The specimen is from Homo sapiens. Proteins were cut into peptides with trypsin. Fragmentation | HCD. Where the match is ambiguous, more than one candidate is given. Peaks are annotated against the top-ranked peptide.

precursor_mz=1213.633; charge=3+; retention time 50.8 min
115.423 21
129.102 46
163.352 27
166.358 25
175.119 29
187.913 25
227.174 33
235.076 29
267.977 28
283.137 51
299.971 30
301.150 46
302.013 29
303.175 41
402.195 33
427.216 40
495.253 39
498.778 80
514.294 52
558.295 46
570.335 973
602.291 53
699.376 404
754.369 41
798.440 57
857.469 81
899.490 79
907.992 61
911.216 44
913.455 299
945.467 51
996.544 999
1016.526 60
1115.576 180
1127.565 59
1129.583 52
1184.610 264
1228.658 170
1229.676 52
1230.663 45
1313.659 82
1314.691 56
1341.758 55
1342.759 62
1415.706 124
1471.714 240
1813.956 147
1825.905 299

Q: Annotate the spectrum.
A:
* 175.12 = y1
* 227.17 = internal LL
* 283.14 = internal ATQ-H2O
* 301.15 = internal ATQ
* 303.18 = y2
* 402.20 = internal TQAT
* 427.22 = internal PTVE
* 498.78 = y9++
* 514.29 = b5
* 558.30 = b11++
* 570.34 = y5
* 602.29 = internal PNGYAV
* 699.38 = y6
* 798.44 = y7
* 899.49 = y8
* 913.46 = y18++
* 945.47 = b9
* 996.54 = y9
* 1016.53 = b10
* 1115.58 = b11
* 1127.57 = y10
* 1184.61 = y11
* 1228.66 = b12
* 1313.66 = y12
* 1341.76 = b13
* 1342.76 = b13 isotope
* 1471.71 = y14
* 1813.96 = b18
* 1825.91 = y18

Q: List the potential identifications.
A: IKQGSPNGYAVLLATQATPSGLGTEGMPTVEPGLQR (almost certain, 99%)

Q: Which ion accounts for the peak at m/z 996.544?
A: At m/z 996.544: y9, corresponding to the last 9 residues (PTVEPGLQR), charge 1+.

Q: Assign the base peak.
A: m/z 996.544: y9, the last 9 residues (PTVEPGLQR), charge 1+.